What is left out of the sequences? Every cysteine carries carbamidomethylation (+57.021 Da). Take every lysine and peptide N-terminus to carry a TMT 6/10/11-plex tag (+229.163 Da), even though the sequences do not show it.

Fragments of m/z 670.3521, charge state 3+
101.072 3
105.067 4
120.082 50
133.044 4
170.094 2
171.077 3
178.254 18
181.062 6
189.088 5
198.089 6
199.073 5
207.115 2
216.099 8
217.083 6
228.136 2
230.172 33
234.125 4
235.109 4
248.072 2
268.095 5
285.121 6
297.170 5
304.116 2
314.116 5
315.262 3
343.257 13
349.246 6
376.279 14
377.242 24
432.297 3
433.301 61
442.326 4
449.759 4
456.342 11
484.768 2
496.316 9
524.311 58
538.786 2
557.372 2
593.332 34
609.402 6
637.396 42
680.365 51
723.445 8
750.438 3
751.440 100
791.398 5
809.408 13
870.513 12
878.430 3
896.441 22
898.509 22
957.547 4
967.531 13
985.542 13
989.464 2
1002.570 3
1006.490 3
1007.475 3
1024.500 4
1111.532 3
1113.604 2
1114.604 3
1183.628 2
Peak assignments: y1 (376.28), y2 (433.30), y3 (593.33), y3^2 (297.17), y4 (680.37), y5 (809.41), y6 (896.44), y7 (1024.50), y8 (1111.53), b1 (377.24), b2 (524.31), b3 (637.40), b4 (751.44), b5 (898.51), b6 (985.54), b7 (1113.60), y5-H2O (791.40), y6-H2O (878.43), y7-H2O (1006.49), y7-NH3 (1007.48), b6-H2O (967.53), a1 (349.25), a2 (496.32), a3 (609.40), a4 (723.45), a5 (870.51), a6 (957.55), SE-CO internal (189.09), SQ-H2O internal (198.09), SE-H2O internal (199.07), FS-CO internal (207.12), SQ internal (216.10), SE internal (217.08), LN internal (228.14), FS internal (235.11), SC internal (248.07), SES internal (304.12), Imm-Q (101.07), Imm-F (120.08), Imm-C(cam) (133.04), whole tag (230.17), b7 isotope (1114.60)
Ranking: {"FFLNFSQSESCGK": "99%"}
Modified residues: only the fixed ones | Chemical formula: C85[13C]8H139N19[15N]2O26S | Error: +10.7 ppm | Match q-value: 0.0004 | Protein match: NADH dehydrogenase (Quinone) (Dhaf_1397, B8FNS8) | Location: 445-457 | Neutral mass: 2008.034 Da | Order not fixed by the main ion series: none

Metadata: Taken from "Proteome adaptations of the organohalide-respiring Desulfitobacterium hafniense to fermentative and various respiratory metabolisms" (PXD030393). Species of origin: Desulfitobacterium hafniense DCB-2. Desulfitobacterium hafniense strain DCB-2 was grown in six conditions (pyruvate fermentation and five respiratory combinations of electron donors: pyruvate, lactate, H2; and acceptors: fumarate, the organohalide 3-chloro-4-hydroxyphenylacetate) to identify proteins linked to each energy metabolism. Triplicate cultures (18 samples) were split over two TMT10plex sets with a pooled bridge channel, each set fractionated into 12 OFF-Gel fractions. The sample: strain: DCB-2; material: cells; extract: OFF-Gel peptide fraction; fraction: 06. Protease: trypsin. Instrument and fragmentation method: Orbitrap Fusion Lumos, HCD.